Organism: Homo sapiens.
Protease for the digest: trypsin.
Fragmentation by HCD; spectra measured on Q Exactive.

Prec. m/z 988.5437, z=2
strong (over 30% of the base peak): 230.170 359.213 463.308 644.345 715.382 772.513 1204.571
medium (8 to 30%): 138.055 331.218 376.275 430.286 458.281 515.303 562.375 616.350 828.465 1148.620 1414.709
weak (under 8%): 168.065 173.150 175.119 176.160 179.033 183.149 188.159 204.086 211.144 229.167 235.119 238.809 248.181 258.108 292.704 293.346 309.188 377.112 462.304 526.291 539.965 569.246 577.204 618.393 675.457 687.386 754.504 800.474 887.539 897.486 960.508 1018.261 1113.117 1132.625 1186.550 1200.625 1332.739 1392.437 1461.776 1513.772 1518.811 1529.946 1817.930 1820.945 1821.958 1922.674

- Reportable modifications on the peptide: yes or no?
  Yes - a TMT 6/10/11-plex tag on the N-terminus, carbamidomethylation on C7 and a TMT 6/10/11-plex tag on K14.

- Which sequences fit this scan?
  - (tmt)-EVGEAIC(cam)TDPLVSK(tmt): 99%

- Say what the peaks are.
  183.149 int PL-CO
211.144 int PL
230.170 cleaved tag
258.108 int GEA
331.218 a1+
359.213 b1+
376.275 y1+
377.112 int C(cam)TD
430.286 a2+
458.281 b2+
463.308 y2+
515.303 b3+
562.375 y3+
616.350 a4+
644.345 b4+
675.457 y4+
687.386 a5+
715.382 b5+
754.504 y5-H2O+
772.513 y5+
800.474 a6+
828.465 b6+
887.539 y6+
1148.620 y8+
1186.550 b9-H2O+
1204.571 b9+
1332.739 y10+
1414.709 b11+
1461.776 y11+
1513.772 b12+
1518.811 y12+